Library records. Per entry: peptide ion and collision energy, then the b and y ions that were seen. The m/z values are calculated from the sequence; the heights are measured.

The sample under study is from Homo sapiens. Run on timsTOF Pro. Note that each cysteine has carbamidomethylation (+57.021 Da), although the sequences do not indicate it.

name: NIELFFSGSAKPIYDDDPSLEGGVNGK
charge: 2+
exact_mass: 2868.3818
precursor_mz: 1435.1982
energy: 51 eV
m_z: [470.261,531.289,617.329,660.331,957.500,1072.527,1675.781]
ab: [97,37,16,100,79,37,66]
label: ["b4","y6","b5","y7","y10","y11","y16"]

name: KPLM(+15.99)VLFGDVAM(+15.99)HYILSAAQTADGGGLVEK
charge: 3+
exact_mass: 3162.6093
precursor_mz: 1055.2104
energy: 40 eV
m_z: [545.329,585.343,602.351,659.372,736.375,774.399,817.907,874.449,930.991,1074.543,1160.068,1216.617,1253.129,1303.649,1416.733]
ab: [31,44,49,14,100,67,30,38,27,83,71,79,51,88,60]
label: ["y5","b5","y6","y7","b13²⁺","y8","b14²⁺","b15²⁺","b16²⁺","y11","y23²⁺","y13","b23²⁺","y14","y15"]

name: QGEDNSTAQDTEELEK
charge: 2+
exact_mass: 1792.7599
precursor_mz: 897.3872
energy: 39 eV
m_z: [276.155,315.130,389.239,430.157,518.282,544.200,631.232,647.325,732.279,748.372,803.317,863.399,931.375,991.458,1062.495,1163.543,1250.575,1276.492,1364.618,1405.535,1479.645]
ab: [55,100,41,45,25,33,38,32,42,28,15,31,26,29,45,17,34,7,22,15,6]
label: ["y2","b3","y3","b4","y4","b5","b6","y5","b7","y6","b8","y7","b9","y8","y9","y10","y11","b12","y12","b13","y13"]

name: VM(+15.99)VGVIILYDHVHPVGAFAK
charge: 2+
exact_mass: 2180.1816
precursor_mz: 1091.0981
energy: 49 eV
m_z: [436.255,502.269,615.353,689.398,826.457,841.522,1492.798,1679.927]
ab: [100,86,18,13,72,13,15,15]
label: ["y4","b5","b6","y7","y8","b8","b13","y15"]

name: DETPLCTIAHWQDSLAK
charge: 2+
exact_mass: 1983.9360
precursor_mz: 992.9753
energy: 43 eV
m_z: [245.077,331.234,346.124,418.266,443.177,533.293,556.261,661.352,716.292,817.340,847.431,984.490,1001.461,1055.527,1168.611,1429.689,1452.658]
ab: [45,84,48,100,48,75,27,22,66,65,22,70,32,43,10,10,25]
label: ["b2","y3","b3","y4","b4","y5","b5","y6","b6","b7","y7","y8","b9","y9","y10","y12","b12"]

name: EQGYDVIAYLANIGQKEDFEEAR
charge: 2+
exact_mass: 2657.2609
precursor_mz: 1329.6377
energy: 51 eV
m_z: [651.310,692.289,766.337,1023.474,1152.557,1208.554,1321.638,1337.637,1619.802]
ab: [57,95,72,100,42,66,83,97,38]
label: ["y5","b6","y6","y8","b10","y10","y11","b12","y14"]

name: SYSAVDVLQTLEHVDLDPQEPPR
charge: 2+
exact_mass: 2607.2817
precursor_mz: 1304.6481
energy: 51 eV
m_z: [369.224,409.172,508.240,723.378,835.420,838.405,951.489,963.478,1064.526,1066.516,1302.644,1306.652]
ab: [38,36,16,97,27,100,24,16,37,33,18,54]
label: ["y3","b4","b5","y6","b8","y7","y8","b9","b10","y9","y11","b12"]

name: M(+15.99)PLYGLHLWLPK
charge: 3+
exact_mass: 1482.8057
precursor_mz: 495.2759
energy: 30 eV
m_z: [244.166,357.250,358.180,397.240,414.707,482.292,521.243,543.329,563.824,578.264,620.366,656.413,691.348,793.472,828.407,906.556,941.491,963.577,1126.641]
ab: [74,74,77,73,90,71,50,38,53,100,60,57,92,73,42,12,71,62,58]
label: ["y2","y3","b3","y6²⁺","b7²⁺","y8²⁺","b4","y4","y9²⁺","b5","y10²⁺","y5","b6","y6","b7","y7","b8","y8","y9"]

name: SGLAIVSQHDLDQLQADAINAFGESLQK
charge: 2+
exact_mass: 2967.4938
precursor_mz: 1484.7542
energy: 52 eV
m_z: [442.266,541.334,661.352,1008.511,1121.595,1177.621,1236.622,1292.648,1477.765]
ab: [100,65,91,12,49,67,26,46,41]
label: ["b5","b6","y6","b10","b11","y11","b12","y12","b14"]